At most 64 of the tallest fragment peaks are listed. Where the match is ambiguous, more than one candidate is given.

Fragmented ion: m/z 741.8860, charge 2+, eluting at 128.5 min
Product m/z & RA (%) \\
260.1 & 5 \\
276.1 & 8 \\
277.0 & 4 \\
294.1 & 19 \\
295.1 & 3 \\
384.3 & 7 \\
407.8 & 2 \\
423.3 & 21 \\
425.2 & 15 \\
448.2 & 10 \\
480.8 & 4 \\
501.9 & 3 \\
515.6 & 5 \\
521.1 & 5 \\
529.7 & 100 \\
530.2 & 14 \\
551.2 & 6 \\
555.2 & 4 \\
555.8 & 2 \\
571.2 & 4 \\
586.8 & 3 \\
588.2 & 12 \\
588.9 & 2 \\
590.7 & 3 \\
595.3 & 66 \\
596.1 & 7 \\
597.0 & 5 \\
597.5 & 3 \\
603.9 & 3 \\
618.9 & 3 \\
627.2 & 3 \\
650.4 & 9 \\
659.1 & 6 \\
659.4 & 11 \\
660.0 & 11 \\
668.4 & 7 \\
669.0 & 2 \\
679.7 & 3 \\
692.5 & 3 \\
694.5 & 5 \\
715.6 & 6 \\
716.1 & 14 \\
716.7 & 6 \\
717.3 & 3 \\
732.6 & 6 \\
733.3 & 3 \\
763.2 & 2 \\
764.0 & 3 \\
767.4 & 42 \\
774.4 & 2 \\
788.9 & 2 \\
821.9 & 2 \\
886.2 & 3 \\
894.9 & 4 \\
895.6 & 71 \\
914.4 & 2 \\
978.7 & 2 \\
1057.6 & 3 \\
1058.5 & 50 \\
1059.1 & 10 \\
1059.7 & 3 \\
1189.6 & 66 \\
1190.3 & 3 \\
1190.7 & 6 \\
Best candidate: (tmtpro)-SYLVQYMQF
Certainty: confident, 99%
Chemical formula: C64[13C]7H104N12[15N]2O18S
Calculated monoisotopic mass: 1481.7549 Da
Mass error: +1.7 ppm
Bond coverage: 6 of 8
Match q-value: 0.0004
From protein: Regulator of nonsense transcripts 1 (Upf1, Q9EPU0)
Residues: 807-815
Protein's organism: Mus musculus
Observed mass: 1481.757 Da
Order not fixed by the main ion series: S1-Y2, Q8-F9
Marked peaks:
y2-H2O	276.1
y2	294.1
y3	425.2
b2	555.2
y4-NH3	571.2
y4	588.2
b3-H2O	650.4
b3	668.4
y5	716.1
b4	767.4
b5	895.6
b6	1058.5
b7	1189.6

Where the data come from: The sample originates from Mus musculus. The sample: material: retina; mixed conditions: nine mouse strains at 4, 12 and 18 months, both sexes, plus pooled carrier channel. The peptides result from digestion with trypsin. Measured on Orbitrap Eclipse (CID). Expect fragment mass errors of up to 0.5 m/z.